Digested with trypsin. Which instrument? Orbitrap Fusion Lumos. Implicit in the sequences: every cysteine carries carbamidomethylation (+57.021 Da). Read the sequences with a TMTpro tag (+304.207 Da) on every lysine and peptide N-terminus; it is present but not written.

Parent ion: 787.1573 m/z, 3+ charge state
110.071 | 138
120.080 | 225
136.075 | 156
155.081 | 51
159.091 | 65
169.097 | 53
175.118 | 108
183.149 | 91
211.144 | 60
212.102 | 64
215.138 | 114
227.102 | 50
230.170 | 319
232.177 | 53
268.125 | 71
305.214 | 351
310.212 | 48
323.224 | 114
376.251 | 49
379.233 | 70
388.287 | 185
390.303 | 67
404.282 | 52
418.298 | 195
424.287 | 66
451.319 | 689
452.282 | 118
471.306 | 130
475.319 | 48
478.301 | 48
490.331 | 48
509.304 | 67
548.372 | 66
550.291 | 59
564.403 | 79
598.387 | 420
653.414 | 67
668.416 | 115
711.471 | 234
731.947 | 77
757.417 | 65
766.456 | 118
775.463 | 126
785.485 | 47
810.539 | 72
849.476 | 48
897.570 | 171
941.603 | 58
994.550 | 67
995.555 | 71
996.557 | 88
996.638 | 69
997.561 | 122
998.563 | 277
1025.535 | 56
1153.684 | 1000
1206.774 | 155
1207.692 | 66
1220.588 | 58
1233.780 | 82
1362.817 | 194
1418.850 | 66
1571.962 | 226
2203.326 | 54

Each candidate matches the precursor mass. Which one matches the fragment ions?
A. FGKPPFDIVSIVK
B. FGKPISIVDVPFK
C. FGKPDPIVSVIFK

C fits best.

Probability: 99%
Identified fragments:
y(1) 451.319
y(2) 598.387
y(3) 711.471
y(4) 810.539
y(5) 897.570
y(6) 996.638
y(8) 1206.774
y(10) 1418.850
b(1) 452.282
b(2) 509.304
b(3) 941.603
b(3)++ 471.306
b(5) 1153.684
b(8)++ 731.947
b(9)++ 775.463
b(9)-H2O++ 766.456
a(1) 424.287
PI-CO internal 183.149
PI internal 211.144
PIV internal 310.212
GK internal 490.331
immonium F 120.080
cleaved tag 305.214